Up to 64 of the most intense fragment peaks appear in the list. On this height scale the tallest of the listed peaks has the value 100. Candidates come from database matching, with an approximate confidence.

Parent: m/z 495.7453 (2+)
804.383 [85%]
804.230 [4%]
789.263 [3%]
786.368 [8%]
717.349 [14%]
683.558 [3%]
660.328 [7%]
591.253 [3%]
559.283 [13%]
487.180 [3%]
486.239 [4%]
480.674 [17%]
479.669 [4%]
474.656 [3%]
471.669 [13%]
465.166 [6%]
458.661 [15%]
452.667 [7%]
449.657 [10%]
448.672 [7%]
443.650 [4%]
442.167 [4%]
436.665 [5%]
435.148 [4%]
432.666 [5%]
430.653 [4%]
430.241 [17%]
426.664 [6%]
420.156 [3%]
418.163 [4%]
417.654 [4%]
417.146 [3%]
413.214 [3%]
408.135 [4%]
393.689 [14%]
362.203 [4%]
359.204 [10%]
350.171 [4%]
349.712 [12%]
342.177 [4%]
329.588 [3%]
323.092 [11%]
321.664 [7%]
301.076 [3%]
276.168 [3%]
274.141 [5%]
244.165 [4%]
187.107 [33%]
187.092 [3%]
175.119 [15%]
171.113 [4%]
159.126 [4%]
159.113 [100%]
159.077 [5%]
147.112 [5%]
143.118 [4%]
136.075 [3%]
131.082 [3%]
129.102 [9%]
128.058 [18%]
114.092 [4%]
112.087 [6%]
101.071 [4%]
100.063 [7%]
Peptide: SVSGTEAPSR
Est. probability: 99%
Lower-ranked matches: none close
Chemical formula: C39H67N13O17
Theoretical neutral mass: 989.4778 Da
Explained intensity: 58%
Species: Marchantia polymorpha
Precursor neutral mass: 989.476 Da
Residues the ladder does not order: S1-V2, P8-S9
Peak labels:
m/z 112.087: R-NH3 immonium
m/z 131.082: internal-GT-CO
m/z 159.077: internal-GT
m/z 159.113: a(2)+
m/z 175.119: y(1)+
m/z 187.107: b(2)+
m/z 274.141: b(3)+
m/z 321.664: y(6)-H2O++
m/z 342.177: y(3)-NH3+
m/z 350.171: y(7)-H2O++
m/z 359.204: y(3)+
m/z 393.689: y(8)-H2O++
m/z 413.214: y(4)-NH3+
m/z 430.241: y(4)+
m/z 559.283: y(5)+
m/z 660.328: y(6)+
m/z 717.349: y(7)+
m/z 786.368: y(8)-H2O+
m/z 804.383: y(8)+

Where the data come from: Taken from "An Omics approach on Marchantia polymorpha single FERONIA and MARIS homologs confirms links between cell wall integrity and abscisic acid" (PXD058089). Sample: Marchantia polymorpha. Conditions of this sample: run type: fraction series; material: thallus with rhizoids; pooled conditions: Tak-1, Tak-2, Mpfer-1, Mpmri-1; extract: strong cation exchange fractionation; fraction: SCX fraction 5. The protein sample was treated with trypsin for digestion. Peptides were fragmented with HCD and the spectra were recorded on Q Exactive Plus.